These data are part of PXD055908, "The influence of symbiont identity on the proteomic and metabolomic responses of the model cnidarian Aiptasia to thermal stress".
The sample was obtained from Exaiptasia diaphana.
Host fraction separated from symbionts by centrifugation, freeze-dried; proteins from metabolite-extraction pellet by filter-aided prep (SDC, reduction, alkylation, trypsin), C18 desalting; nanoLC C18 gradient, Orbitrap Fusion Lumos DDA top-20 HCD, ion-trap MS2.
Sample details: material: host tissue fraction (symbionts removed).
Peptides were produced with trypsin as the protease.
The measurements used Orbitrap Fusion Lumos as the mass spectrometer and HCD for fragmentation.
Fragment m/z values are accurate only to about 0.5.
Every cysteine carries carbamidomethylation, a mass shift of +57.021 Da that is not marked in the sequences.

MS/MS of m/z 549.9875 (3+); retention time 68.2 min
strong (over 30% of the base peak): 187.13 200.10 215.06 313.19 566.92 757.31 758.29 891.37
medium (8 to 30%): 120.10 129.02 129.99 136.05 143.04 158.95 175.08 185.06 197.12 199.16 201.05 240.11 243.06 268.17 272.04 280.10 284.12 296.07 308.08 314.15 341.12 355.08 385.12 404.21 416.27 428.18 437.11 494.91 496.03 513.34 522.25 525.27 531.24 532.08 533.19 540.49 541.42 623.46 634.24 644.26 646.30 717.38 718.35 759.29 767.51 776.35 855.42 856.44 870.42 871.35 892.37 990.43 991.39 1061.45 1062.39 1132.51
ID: LTSTIAAVDAAAFLKR (confidence 99%)
Modified residues: none | Matched intensity: 45% | Bonds covered: 10 of 15 | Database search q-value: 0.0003 | Protein: Epidermal growth factor receptor substrate 15-like 1 (A0A913WY62) | Species: Exaiptasia diaphana | Observed mass: 1646.941 Da
Fragment assignments: imm F at 120.10; y1 at 175.08; a2 at 187.13; b2-H2O at 197.12; b2 at 215.06; b3-H2O at 284.12; b4-H2O at 385.12; y3 at 416.27; b9++ or y8-H2O++ at 437.11; y9++ at 496.03; y10++ at 531.24; y11++ at 566.92; y12++ at 623.46; y5 at 634.24; y14++ at 717.38; b8 at 757.31; b8 iso1 at 758.29; y7 at 776.35; y8 at 891.37; y8 iso1 at 892.37; y9 at 990.43; y9 iso1 at 991.39; y10 at 1061.45; y10 iso1 at 1062.39; y11 at 1132.51